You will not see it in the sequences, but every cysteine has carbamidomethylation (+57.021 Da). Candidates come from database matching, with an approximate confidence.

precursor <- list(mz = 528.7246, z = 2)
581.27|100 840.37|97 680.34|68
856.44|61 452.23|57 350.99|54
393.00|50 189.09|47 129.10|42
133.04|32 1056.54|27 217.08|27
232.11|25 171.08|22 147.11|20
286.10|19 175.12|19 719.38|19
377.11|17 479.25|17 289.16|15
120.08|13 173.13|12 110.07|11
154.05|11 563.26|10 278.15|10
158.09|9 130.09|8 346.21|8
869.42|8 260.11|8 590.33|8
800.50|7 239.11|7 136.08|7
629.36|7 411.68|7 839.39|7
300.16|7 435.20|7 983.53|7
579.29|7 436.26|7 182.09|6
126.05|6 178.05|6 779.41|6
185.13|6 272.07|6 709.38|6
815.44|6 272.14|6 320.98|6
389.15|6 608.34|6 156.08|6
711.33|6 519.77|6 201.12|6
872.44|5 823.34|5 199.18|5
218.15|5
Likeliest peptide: SECVEYGGR 99%
PTMs: only the fixed ones
Cleavages seen: 6 of 8
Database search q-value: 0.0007
Taxon: Mus musculus
Fragment annotation:
133.04 imm(C(cam))
136.08 imm(Y)
158.09 y1-NH3
175.12 y1
189.09 a2
217.08 b2
232.11 internal CV-CO
260.11 internal CV
272.14 y3-NH3
289.16 y3
377.11 b3
389.15 internal ECV
411.68 y7-H2O++
435.20 y4-NH3
452.23 y4
563.26 y5-H2O
581.27 y5
680.34 y6
823.34 y7-NH3
840.37 y7

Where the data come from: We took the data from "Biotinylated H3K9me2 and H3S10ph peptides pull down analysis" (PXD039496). Sample: Mus musculus. Protease for the digest: trypsin. Data were collected on Orbitrap Fusion Lumos. Fragments with a clear isotope pattern were recalculated as singly charged ions.